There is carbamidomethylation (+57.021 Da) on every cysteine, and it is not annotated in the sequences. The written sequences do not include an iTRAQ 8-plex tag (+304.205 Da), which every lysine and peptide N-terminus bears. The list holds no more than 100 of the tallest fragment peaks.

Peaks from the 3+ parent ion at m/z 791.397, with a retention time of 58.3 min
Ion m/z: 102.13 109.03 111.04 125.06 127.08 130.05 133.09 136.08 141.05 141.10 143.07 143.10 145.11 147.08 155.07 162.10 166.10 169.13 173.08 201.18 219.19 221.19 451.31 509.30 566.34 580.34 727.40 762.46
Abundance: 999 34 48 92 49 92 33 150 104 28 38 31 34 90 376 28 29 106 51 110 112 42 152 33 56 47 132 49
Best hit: GFAFVEFDDYDPVDK [0.90]
Mods: only the fixed ones
Formula: C97[13C]14H158N22[15N]2O33
Theoretical neutral mass: 2371.1834 Da
Bond coverage: 6 of 14
Residues the ladder does not order: G1-F2, V5-D11, P12-V13
What each peak is:
ion	m/z
y1	451.31
y2	566.34
y4	762.46
b2	509.30
b3	580.34
b4	727.40
Y immonium	136.08

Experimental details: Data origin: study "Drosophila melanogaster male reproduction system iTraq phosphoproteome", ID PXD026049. The biological material was derived from Drosophila melanogaster. Recorded for this sample: material: male reproductive system (testis, accessory gland, ejaculatory duct, ejaculatory bulb); extract: TiO2 phosphopeptide enrichment; mixed conditions: Wolbachia wMel-infected and uninfected males, 3 replicates each. The proteins underwent trypsin digestion. Measured on Q Exactive HF (HCD).